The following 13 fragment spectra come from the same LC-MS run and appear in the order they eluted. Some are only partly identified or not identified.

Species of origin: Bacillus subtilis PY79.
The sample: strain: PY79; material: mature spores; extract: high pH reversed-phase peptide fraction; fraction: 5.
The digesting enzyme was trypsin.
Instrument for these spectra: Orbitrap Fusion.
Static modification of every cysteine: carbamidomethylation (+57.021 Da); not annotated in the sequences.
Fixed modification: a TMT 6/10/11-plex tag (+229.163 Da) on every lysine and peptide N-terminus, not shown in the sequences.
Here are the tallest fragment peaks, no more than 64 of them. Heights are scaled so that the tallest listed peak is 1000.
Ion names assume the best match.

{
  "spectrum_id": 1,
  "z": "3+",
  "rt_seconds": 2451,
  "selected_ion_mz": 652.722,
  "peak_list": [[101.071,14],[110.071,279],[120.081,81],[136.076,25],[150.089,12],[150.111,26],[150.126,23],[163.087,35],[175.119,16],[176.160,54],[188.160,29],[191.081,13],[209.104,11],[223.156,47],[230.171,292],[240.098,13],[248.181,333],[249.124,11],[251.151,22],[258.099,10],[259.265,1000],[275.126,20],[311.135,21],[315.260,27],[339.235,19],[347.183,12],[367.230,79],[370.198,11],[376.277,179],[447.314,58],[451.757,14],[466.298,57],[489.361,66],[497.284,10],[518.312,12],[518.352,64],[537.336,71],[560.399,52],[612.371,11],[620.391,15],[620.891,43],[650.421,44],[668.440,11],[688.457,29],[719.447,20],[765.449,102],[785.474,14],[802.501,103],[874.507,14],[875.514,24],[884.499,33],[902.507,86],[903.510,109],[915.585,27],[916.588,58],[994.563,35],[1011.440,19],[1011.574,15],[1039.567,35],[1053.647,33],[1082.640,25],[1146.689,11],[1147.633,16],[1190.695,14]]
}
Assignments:
230.171  intact tag
110.071  immonium H
376.277  y1
903.510  b6 13C
802.501  y5
765.449  b5
902.507  b6
367.230  b1
537.336  b3
489.361  y2
916.588  y6 13C
466.298  b2
560.399  y3
650.421  b4
1039.567  b7
884.499  b6-H2O
688.457  y4
915.585  y6
875.514  a6 13C
339.235  a1
1011.574  a7
785.474  y5-NH3
451.757  b6^2+
874.507  a6
101.071  immonium Q
518.312  y7-NH3^2+
Interpretation: HVALN[+0.9840]HHINQALK isolated at M+2 (90%)
Modified residues: deamidation on N5; Calculated monoisotopic mass: 1953.1314 Da; Bonds covered: 12 of 12; Order taken from the database: none

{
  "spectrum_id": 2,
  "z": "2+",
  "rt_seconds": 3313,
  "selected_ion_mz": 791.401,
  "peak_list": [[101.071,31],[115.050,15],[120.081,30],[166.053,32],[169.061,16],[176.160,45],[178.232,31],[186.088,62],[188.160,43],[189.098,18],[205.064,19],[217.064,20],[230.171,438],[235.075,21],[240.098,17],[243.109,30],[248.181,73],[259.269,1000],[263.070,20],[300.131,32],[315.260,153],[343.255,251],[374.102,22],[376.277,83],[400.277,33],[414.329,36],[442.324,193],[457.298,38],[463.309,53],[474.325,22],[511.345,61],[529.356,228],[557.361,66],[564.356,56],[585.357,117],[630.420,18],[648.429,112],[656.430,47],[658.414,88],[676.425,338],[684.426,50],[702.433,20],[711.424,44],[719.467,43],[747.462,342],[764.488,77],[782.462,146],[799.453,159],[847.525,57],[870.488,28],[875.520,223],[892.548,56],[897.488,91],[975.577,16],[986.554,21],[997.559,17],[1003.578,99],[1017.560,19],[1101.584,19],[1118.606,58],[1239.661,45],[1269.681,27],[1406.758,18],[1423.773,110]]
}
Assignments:
230.171  intact tag
747.462  b5
676.425  b4
343.255  b1
529.356  b3
875.520  b6
442.324  b2
315.260  a1
648.429  a4
1003.578  b7
658.414  b4-H2O
186.088  y2-H2O
511.345  b3-H2O
847.525  a6
719.467  a5
414.329  a2
300.131  y4-H2O
101.071  immonium Q
120.081  immonium F
243.109  y3-H2O
986.554  b7-NH3
Interpretation: LVSFAQQNM[+15.9949]GGGQ (99%)
Modified residues: oxidation on M9; Calculated monoisotopic mass: 1580.7820 Da; Bonds covered: 7 of 12; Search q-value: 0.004; Order taken from the database: N8-Q13

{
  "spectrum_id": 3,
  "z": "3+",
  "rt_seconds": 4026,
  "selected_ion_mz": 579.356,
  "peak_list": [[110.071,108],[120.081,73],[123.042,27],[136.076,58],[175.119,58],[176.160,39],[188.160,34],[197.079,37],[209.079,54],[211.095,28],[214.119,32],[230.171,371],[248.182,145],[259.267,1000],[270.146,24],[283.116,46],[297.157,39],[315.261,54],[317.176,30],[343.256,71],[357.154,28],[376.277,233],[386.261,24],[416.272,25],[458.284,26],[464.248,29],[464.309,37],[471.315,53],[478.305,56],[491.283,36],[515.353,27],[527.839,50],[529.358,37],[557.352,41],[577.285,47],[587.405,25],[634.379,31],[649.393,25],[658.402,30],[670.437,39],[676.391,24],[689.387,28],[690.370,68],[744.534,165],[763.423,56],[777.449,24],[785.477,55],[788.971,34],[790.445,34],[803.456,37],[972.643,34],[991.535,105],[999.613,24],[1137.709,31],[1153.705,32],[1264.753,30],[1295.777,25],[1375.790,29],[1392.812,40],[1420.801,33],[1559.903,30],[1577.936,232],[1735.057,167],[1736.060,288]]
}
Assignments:
230.171  intact tag
1736.060  precursor 13C
1735.057  precursor
744.534  y4
991.535  b6
343.256  b1
136.076  immonium Y
175.119  y1
763.423  b4
315.261  a1
471.315  b2
1392.812  y9
972.643  y6
634.379  b3
1264.753  y8
1375.790  y9-NH3
515.353  y2-NH3
Interpretation: LQYELDVIKR isolated at M+1 (99%)
Modified residues: only the fixed ones; Calculated monoisotopic mass: 1734.0446 Da; Bonds covered: 6 of 9; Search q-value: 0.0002; Order taken from the database: L5-D6, V7-K9

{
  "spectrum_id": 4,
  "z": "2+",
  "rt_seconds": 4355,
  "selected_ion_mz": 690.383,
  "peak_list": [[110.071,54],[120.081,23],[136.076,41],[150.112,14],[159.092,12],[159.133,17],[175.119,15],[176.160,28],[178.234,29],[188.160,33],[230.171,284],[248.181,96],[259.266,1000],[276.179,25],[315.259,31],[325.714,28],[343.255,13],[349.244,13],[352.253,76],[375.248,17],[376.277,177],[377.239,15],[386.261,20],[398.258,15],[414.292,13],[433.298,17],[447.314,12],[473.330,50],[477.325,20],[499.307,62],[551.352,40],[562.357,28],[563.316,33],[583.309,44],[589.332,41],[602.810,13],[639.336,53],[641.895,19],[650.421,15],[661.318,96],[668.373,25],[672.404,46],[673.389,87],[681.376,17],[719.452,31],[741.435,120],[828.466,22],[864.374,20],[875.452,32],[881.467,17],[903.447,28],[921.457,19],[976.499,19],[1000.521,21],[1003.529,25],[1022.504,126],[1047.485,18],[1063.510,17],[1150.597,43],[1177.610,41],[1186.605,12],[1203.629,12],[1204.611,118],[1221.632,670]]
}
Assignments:
230.171  intact tag
376.277  y1
741.435  y4
639.336  b3
875.452  a5
903.447  b5
1003.529  y6
120.081  immonium F
477.325  y2
681.376  precursor-H2O^2+
377.239  b1
349.244  a1
Interpretation: FFDIETK with a sodium ion in place of a proton (+21.982 Da); the site is not settled (35%)

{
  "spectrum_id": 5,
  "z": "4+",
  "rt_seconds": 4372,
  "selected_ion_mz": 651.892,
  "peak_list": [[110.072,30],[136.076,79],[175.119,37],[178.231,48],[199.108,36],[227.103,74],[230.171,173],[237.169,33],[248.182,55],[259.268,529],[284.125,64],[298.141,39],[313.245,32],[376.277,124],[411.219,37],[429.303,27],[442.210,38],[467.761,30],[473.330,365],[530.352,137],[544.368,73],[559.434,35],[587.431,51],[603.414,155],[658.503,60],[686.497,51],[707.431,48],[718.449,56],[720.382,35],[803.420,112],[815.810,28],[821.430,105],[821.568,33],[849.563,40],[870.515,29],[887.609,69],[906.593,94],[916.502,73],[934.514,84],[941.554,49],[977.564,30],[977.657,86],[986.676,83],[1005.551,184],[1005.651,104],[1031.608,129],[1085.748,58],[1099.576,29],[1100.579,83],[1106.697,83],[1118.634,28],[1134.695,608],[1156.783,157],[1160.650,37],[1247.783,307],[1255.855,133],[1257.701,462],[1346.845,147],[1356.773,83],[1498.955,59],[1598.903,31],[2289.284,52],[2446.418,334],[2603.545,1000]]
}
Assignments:
2603.545  precursor
1134.695  b6
1257.701  y9
1247.783  b7
230.171  intact tag
603.414  y3
1346.845  b8
1031.608  y7
1005.651  b5
906.593  b4
977.657  a5
1356.773  y10
1106.697  a6
136.076  immonium Y
658.503  a2
718.449  y4
686.497  b2
587.431  b1
849.563  b3
298.141  int. PEA
175.119  y1
1160.650  y8
559.434  a1
821.568  a3
1598.903  y12
870.515  b12-NH3^2+
Interpretation: KVYGVEIVPEAIEDAKR isolated at M+1 (99%)
Modified residues: only the fixed ones; Calculated monoisotopic mass: 2602.5303 Da; Bonds covered: 13 of 16; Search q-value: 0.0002; Order taken from the database: A11-E13, A15-K16

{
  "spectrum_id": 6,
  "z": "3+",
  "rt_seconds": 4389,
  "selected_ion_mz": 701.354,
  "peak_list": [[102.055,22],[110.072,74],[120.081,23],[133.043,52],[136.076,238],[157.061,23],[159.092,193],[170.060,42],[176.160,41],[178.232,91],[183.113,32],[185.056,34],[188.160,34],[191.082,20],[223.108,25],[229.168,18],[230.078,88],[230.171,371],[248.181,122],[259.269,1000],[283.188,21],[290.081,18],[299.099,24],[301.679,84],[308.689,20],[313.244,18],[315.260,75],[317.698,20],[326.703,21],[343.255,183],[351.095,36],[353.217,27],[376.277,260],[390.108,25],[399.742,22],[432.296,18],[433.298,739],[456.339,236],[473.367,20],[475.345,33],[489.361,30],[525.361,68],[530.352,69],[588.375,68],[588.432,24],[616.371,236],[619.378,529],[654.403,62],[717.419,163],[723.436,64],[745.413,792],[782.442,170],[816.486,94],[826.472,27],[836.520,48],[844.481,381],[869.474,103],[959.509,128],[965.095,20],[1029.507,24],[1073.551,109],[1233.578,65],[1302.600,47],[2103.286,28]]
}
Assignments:
745.413  b4
433.298  y2
619.378  y3
844.481  b5
230.171  intact tag
376.277  y1
136.076  immonium Y
456.339  b2
616.371  b3
159.092  immonium W
343.255  b1
782.442  y4
717.419  a4
959.509  b6
1073.551  b7
869.474  y5
816.486  a5
230.078  int. N[+0.9840]N
301.679  y3-NH3^2+
315.260  a1
588.375  a3
1233.578  b8
133.043  immonium C(cam)
1302.600  b9-H2O
826.472  b5-H2O
390.108  int. N[+0.9840]NC
1029.507  y6
102.055  immonium E
290.081  int. CE
Interpretation: ILCEVN[+0.9840]NCSYWGK (98%)
Modified residues: deamidation on N6; Calculated monoisotopic mass: 2101.0378 Da; Bonds covered: 12 of 12; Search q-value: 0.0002; Order taken from the database: none

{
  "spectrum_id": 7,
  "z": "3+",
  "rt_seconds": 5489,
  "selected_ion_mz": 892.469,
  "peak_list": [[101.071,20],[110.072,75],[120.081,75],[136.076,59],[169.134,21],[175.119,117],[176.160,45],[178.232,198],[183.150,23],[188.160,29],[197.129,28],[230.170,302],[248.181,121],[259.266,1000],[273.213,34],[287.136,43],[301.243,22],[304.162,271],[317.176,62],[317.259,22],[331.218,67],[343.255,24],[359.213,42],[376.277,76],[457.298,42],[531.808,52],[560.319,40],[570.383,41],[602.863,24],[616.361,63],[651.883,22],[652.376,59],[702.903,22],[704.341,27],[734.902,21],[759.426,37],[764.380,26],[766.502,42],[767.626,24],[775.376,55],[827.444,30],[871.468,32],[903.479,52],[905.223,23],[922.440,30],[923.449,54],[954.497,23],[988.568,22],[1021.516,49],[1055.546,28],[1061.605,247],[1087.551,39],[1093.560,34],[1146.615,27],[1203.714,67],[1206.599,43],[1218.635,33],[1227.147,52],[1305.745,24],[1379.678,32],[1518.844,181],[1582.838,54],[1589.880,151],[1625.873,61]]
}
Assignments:
230.170  intact tag
304.162  y2
1061.605  b5-CH4SO
175.119  y1
120.081  immonium F
331.218  a1
775.376  y6
923.449  y7 13C
1021.516  y8
1206.599  y10
287.136  y2-NH3
359.213  b1
922.440  y7
704.341  y5
Interpretation: EM[+15.9949]KFDGIATNAVFAWVDER isolated at M+2 (85%)
Modified residues: oxidation on M2; Calculated monoisotopic mass: 2672.3674 Da; Bonds covered: 8 of 18; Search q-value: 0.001; Order taken from the database: M2-T9, N10-A11, W15-D17

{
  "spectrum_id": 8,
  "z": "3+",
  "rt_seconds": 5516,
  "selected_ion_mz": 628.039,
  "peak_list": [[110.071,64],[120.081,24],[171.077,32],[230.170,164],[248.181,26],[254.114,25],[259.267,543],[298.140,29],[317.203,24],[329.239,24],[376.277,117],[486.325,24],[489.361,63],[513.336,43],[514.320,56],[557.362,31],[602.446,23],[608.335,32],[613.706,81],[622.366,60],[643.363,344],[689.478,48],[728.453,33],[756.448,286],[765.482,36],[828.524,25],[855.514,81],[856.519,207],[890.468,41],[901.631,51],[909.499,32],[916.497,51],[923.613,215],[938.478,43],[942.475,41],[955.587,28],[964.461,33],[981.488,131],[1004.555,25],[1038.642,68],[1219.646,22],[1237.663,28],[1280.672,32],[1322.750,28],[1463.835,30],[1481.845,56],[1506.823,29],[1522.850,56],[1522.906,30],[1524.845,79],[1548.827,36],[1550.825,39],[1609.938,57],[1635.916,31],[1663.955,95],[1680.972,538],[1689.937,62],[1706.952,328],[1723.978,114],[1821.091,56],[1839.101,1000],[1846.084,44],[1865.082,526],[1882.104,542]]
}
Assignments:
1882.104  precursor
230.170  intact tag
981.488  b7
376.277  y1
489.361  y2
622.366  precursor-NH3^3+
901.631  y6
689.478  y4
1280.672  b10
317.203  b1
602.446  y3
Interpretation: SPDM[+15.9949]IIGVLSILK with a sodium ion in place of a proton (+21.982 Da); the site is not settled (35%)

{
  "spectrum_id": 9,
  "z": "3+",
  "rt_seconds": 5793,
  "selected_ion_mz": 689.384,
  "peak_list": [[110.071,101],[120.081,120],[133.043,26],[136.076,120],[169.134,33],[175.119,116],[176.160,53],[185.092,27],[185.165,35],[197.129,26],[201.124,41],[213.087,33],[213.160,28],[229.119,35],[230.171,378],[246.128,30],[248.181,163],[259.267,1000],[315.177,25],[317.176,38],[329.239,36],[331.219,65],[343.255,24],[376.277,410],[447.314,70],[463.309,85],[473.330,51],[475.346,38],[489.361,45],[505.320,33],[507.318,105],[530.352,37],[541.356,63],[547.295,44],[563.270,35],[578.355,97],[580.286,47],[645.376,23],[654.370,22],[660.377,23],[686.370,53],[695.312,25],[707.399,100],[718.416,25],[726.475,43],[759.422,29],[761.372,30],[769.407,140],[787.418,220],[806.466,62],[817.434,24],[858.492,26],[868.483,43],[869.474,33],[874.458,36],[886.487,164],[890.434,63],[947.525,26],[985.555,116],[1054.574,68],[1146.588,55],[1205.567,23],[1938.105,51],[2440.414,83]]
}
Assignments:
376.277  y1
230.171  intact tag
787.418  b5
886.487  b6
769.407  b5-H2O
985.555  b7
507.318  y2
707.399  y4
578.355  y3
806.466  y5
686.370  b4
868.483  b6-H2O
329.239  b1
759.422  a5
133.043  immonium C(cam)
858.492  a6
Interpretation: VNENTVVCIVEAMK isolated at M+2 (99%)
Modified residues: only the fixed ones; Calculated monoisotopic mass: 2063.1161 Da; Bonds covered: 10 of 13; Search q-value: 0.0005; Order taken from the database: N2-N4, C8-I9

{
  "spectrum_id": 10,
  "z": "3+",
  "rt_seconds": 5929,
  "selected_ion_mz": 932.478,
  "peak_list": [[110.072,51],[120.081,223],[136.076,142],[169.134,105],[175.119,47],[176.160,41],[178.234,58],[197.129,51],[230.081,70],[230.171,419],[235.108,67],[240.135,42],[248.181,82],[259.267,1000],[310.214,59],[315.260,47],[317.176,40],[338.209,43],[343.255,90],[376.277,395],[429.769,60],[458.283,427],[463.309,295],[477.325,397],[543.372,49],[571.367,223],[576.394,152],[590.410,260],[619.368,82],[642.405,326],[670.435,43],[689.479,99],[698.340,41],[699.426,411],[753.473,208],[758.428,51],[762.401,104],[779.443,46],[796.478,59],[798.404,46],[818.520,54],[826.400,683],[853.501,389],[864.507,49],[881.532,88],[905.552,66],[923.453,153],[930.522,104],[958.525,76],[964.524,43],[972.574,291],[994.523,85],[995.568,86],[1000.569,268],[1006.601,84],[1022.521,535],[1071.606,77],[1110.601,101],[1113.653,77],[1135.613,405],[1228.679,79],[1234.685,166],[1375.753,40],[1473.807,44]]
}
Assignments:
458.283  b2
230.171  intact tag
699.426  b5
477.325  y2
376.277  y1
853.501  b7
642.405  b4
972.574  a8
1000.569  b8
590.410  y3
571.367  b3
120.081  immonium F
753.473  y4
136.076  immonium Y
1110.601  y7
343.255  b1
881.532  y5
995.568  y6
1228.679  b10
1113.653  b9
796.478  b6
543.372  a3
864.507  y5-NH3
315.260  a1
1375.753  b11
Interpretation: LDIAGPGFIN[+0.9840]FYM[+15.9949]N[+0.9840]NQYLTK (75%); alternatively LDIAGPGFIN[+0.9840]FYM[+15.9949]NN[+0.9840]QYLTK (20%)

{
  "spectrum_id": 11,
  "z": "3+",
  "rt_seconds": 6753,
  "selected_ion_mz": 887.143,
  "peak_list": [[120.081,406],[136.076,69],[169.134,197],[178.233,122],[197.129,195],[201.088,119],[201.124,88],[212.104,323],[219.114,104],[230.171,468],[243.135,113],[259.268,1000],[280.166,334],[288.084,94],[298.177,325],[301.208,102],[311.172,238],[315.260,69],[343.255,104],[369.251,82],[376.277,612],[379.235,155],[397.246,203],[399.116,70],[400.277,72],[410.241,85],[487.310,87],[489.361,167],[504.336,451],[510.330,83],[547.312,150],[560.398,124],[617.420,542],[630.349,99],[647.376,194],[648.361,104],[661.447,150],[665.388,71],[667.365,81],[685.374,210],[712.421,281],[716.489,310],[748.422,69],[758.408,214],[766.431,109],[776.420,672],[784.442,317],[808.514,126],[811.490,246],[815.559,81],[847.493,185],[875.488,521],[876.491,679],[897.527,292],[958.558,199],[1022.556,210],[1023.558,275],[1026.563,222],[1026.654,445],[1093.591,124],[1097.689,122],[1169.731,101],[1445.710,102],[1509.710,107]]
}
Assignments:
376.277  y1
230.171  intact tag
120.081  immonium F
784.442  b6
897.527  b7
1026.563  b8
685.374  b5
489.361  y2
661.447  y4
808.514  y5
560.398  y3
766.431  b6-H2O
301.208  b1
667.365  b5-H2O
136.076  immonium Y
Interpretation: APEASVLEFENYAEAFTALK isolated at M+1 (95%)
Modified residues: only the fixed ones; Calculated monoisotopic mass: 2657.3994 Da; Bonds covered: 10 of 19; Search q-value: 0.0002; Order taken from the database: P2-S5, F9-A15

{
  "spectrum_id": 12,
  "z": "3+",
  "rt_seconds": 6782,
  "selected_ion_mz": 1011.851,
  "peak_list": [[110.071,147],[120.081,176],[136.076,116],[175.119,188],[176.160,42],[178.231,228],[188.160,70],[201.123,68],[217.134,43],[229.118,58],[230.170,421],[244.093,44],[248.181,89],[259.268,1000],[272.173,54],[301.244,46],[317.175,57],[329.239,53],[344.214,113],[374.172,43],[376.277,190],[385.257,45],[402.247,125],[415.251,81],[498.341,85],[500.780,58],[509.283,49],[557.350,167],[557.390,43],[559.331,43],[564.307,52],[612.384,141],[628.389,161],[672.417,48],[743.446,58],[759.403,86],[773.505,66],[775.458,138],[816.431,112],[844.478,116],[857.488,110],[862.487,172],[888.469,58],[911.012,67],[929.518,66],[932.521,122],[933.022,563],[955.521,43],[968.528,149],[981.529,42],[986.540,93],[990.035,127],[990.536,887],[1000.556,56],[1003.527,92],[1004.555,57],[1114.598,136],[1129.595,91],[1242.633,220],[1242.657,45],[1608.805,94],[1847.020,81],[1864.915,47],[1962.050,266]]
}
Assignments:
230.170  intact tag
1242.633  b9
175.119  y1
120.081  immonium F
862.487  b6
557.350  b3
628.389  b4
110.071  immonium H
612.384  y5
775.458  b5
844.478  b6-H2O
136.076  immonium Y
272.173  y2
329.239  b1
564.307  b8^2+
301.244  a1
385.257  y3
374.172  int. PFE
955.521  y8
981.529  b7-H2O
Interpretation: VLDAFSHQDYPFEWLVEDLNIPR isolated at M+1 (99%)
Modified residues: only the fixed ones; Calculated monoisotopic mass: 3031.5283 Da; Bonds covered: 12 of 22; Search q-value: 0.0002; Order taken from the database: L2-D3, H7-Q8, Y10-L15, V16-D18, L19-N20

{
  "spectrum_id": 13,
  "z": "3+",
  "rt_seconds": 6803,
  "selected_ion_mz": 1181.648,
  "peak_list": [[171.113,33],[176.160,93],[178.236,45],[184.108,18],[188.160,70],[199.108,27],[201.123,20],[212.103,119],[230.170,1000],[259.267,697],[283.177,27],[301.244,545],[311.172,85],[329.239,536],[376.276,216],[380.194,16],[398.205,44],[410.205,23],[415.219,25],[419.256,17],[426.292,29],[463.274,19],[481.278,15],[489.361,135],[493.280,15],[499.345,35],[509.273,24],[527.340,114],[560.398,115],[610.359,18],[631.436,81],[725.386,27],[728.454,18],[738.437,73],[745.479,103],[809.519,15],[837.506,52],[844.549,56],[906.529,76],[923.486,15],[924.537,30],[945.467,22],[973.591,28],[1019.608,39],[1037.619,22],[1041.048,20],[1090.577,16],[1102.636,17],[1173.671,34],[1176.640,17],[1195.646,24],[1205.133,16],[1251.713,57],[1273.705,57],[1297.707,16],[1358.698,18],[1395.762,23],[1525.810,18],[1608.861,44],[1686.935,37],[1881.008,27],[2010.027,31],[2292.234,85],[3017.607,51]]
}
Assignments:
230.170  intact tag
301.244  a1
329.239  b1
376.276  y1
489.361  y2
212.103  int. PN
560.398  y3
527.340  b3
745.479  y5
311.172  int. PNV
2292.234  y19
631.436  y4
906.529  b7-H2O
738.437  b5
1251.713  b10
844.549  y6
837.506  b6
398.205  int. PNVS
1019.608  b8-H2O
499.345  a3
171.113  int. VA
924.537  b7
426.292  b2
973.591  y7
199.108  int. PT
415.219  int. SLVD
1195.646  y9
509.273  int. PTPNV
410.205  int. PTPN
1395.762  y11
1037.619  b8
201.123  int. SL
184.108  int. PN-CO
610.359  int. PNVSLV
728.454  y5-NH3
Interpretation: VPTPNVSLVDLVAELNQEVTAEEVNAALK plus a sodium ion in place of a proton (+21.982 Da), site not determined (90%)